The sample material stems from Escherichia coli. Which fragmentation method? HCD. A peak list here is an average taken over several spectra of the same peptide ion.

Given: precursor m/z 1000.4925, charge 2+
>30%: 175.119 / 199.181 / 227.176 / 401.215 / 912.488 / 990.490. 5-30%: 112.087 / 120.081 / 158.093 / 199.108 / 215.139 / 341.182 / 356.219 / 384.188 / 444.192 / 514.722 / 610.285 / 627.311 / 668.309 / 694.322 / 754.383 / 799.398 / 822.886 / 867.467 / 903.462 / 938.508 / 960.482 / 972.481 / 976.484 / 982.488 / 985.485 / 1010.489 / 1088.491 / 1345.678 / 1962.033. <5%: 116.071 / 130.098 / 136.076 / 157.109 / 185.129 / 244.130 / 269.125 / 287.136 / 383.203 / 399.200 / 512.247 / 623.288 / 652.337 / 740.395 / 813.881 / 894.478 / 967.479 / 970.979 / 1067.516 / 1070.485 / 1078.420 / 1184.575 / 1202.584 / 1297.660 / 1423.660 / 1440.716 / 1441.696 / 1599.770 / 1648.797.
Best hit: ILELAGFLDSYIPEPER with a potassium ion in place of a proton (+37.956 Da); the site is not settled [99%]
Peak assignments:
- imm(R-NH3), 112.087
- imm(F), 120.081
- imm(Y), 136.076
- y1-H2O, 157.109
- y1-NH3, 158.093
- y1, 175.119
- internal LA, 185.129
- a2, 199.181
- b2, 227.176
- y2-NH3, 287.136
- b3, 356.219
- y3-H2O, 383.203
- y3-NH3, 384.188
- y3, 401.215
- y4-H2O, 512.247
- y5-NH3, 610.285
- y5, 627.311
- y6, 740.395
- y14-H2O++, 813.881
- y14++, 822.886
- y7, 903.462
- y8-H2O, 972.481
- y8, 990.490
- b9, 1010.489
- b14, 1599.770